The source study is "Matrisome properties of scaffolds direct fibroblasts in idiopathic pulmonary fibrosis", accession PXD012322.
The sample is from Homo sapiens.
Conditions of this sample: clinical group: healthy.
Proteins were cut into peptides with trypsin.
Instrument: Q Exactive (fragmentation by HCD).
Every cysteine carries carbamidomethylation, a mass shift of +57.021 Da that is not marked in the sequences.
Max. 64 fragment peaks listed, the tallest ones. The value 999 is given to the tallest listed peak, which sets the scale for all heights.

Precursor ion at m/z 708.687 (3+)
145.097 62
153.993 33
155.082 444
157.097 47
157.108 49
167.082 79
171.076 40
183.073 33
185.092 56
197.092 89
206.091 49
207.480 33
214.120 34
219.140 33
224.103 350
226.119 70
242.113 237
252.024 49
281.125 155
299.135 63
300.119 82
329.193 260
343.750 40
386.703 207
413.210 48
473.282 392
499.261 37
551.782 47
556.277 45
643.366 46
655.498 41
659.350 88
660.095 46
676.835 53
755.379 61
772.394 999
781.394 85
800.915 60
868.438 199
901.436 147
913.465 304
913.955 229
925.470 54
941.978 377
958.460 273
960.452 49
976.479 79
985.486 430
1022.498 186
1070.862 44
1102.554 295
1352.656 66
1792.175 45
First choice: none found
Precursor neutral mass: 2123.039 Da